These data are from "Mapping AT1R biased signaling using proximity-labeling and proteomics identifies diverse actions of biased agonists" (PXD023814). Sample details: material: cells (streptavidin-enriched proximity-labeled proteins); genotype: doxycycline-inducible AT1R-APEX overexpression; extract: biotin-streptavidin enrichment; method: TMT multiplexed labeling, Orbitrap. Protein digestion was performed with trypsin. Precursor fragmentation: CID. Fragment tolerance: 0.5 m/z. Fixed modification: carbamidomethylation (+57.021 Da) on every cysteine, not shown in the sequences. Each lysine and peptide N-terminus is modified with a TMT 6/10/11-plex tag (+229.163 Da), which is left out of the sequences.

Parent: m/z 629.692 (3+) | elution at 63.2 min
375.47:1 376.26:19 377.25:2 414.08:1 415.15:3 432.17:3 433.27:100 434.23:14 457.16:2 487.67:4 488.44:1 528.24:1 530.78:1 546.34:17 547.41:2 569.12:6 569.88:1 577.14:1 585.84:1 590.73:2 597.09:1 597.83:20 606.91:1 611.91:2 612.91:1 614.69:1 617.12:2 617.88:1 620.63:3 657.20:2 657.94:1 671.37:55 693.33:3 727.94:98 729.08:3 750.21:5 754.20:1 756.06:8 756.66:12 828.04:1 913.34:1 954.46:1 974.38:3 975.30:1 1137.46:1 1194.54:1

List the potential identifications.
CLNPLFYGFLGK
Confidence: 0.99

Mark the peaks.
ion	m/z
y1	376.26
y1 iso1	377.25
y2-H2O	415.15
y2	433.27
y2 iso1	434.23
y6 2+	457.16
b6 2+	487.67
y3	546.34
y3 iso1	547.41
b7 2+	569.12
b8 2+	597.83
b9 2+	671.37
y4	693.33
b10 2+	727.94
y5	750.21
b11 2+	756.66
b6	974.38
b6 iso1	975.30

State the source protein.
Type-1 angiotensin II receptor (AGTR1, P30556), residues 296 to 307.

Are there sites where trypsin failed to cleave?
No site was missed.

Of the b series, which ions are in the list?
b6, b7, b8, b9, b10 and b11.

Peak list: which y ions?
y1, y2, y3, y4, y5 and y6.